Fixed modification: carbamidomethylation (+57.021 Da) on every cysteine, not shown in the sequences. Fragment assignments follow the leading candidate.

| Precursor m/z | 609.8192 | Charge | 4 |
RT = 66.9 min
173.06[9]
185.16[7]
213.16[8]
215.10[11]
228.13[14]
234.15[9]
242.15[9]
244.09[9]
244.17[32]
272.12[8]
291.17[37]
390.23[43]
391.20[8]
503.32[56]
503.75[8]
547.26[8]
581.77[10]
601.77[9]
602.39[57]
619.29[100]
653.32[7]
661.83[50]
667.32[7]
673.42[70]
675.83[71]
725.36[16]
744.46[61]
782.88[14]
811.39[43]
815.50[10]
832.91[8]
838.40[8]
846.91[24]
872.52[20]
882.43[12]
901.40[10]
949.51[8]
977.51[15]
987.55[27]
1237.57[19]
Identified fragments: y2 +SK = 234.15 | y3 +G = 291.17 | y4 +V = 390.23 | y5 +L = 503.32 | y6 +V = 602.39 | y7 +A = 673.42 | y8 +A = 744.46 | y9 +A = 815.50 | y10 +G = 872.52 | y11 +D = 987.55 | b2 +LN = 228.13 | b3 +Y = 391.20 | b9++ = 503.75 | b10++ +S = 547.26 | b12 +SG = 1237.57 | b12++ = 619.29 | b13++ +I = 675.83 | b14++ +V = 725.36 | b15++ +D = 782.88 | b16++ +G = 811.39 | b17++ +A = 846.91 | b18++ +A = 882.43 | b11-H2O++ = 581.77 | b13-NH3++ = 667.32 | b17-NH3++ = 838.40 | internal DG = 173.06 | internal IV-CO = 185.16 | internal IV = 213.16 | internal VD = 215.10 | internal AAV = 242.15 | internal DGA = 244.09 | internal VDG = 272.12
Putative peptide: LNYVHHAGNSSGIVDGAAAVLVGSK
P(correct): 99%
Mods: none
Molecular formula: C106H170N32O34
Precursor mass error: -3.3 ppm
Observed mass: 2435.248 Da
Residues whose order the peaks leave open: L1-N2, V4-N9, S11-G12, S24-K25

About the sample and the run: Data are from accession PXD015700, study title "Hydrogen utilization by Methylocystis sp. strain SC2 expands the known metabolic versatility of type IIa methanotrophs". The biological material was derived from Methylocystis hydrogenophila. Conditions of this sample: strain: SC2; material: cells. Protease for the digest: trypsin. MS instrument: Q Exactive.